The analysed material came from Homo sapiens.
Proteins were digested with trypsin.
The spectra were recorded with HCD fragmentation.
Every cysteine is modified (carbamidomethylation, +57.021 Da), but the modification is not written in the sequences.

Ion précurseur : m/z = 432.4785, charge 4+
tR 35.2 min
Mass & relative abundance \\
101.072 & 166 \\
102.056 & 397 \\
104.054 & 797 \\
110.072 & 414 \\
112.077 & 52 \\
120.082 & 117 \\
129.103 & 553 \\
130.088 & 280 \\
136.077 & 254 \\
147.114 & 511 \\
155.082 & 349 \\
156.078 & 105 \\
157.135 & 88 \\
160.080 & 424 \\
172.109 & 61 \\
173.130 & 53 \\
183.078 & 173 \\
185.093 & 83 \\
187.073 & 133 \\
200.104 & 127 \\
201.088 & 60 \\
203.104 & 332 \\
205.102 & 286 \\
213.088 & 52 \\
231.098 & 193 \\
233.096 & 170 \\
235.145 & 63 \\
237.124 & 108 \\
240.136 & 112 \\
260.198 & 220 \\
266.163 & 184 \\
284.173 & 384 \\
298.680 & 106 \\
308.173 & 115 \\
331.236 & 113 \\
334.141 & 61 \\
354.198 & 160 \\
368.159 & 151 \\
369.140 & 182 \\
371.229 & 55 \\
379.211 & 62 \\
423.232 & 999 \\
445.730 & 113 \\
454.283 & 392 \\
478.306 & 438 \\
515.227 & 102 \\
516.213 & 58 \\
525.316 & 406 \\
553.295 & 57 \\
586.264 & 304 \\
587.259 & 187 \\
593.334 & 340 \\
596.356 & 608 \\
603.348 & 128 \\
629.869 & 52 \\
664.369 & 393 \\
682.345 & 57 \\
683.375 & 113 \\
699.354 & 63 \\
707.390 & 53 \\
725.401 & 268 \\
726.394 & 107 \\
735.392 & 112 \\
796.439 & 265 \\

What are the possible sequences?
MTEEKLAQAEAAGLHK
Conf.: 99%
Other contenders: nothing close

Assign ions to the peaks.
101.072 is imm. Q, 102.056 is imm. E, 104.054 is imm. M, 110.072 is imm. H, 129.103 is y1-H2O, 130.088 is y1-NH3, 147.114 is y1, 200.104 is AAG internal, 205.102 is a2, 233.096 is b2, 266.163 is y2-H2O, 284.173 is y2, 298.680 is y6++, 308.173 is GLH internal, 334.141 is a3, 354.198 is y7-H2O++, 371.229 is EKL internal, 379.211 is AGLH internal, 454.283 is y4, 525.316 is y5, 596.356 is y6, 683.375 is y13++, 707.390 is y7-H2O, 725.401 is y7, 796.439 is y8